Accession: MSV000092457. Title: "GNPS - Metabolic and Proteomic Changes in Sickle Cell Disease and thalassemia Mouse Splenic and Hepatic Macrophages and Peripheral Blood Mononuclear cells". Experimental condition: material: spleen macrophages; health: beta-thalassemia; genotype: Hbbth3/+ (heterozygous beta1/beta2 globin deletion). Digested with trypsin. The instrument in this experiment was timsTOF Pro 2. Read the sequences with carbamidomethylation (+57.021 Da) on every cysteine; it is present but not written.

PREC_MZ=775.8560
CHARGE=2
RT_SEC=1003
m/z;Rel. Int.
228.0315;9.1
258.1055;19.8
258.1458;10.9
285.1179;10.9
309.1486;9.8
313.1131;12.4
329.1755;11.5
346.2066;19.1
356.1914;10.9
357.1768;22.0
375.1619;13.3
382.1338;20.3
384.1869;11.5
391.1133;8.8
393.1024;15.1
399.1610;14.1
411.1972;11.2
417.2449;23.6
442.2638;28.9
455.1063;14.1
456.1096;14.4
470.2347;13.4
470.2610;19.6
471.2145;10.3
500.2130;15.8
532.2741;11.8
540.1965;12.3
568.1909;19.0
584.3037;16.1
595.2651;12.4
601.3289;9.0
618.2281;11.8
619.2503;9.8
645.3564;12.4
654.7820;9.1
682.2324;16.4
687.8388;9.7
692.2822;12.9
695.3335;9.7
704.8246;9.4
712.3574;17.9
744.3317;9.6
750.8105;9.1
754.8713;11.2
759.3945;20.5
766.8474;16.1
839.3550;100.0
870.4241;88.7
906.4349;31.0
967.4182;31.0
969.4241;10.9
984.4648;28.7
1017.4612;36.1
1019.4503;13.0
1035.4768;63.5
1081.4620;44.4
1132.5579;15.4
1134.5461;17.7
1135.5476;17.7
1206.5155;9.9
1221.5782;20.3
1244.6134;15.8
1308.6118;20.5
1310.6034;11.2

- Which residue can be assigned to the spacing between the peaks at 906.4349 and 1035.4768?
  The gap is 129.0419, which matches glutamate (E), residue mass 129.0426.

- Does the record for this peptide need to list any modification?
  Yep: oxidation on M8.

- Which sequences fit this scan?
  NGASSVEM(+15.99)NLDAAQK (0.99)

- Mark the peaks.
  * 258.1458 = y2-NH3
* 313.1131 = b4-NH3
* 346.2066 = y3
* 399.1610 = b5-H2O
* 417.2449 = y4
* 532.2741 = y5
* 645.3564 = y6
* 759.3945 = y7
* 766.8474 = precursor-H2O(2+)
* 906.4349 = y8
* 1017.4612 = y9-H2O
* 1019.4503 = b10
* 1035.4768 = y9
* 1134.5461 = y10
* 1135.5476 = y10 isotope
* 1221.5782 = y11
* 1244.6134 = y12-CH4SO
* 1308.6118 = y12
Likely also present: AGEVINQPM(+15.99)M(+15.99)MAAR [z=2] - b4 357.1768, b5 470.2610, b6 584.3037, y5 595.2651, b7 712.3574, y7 839.3550, y8 967.4182, y9 1081.4620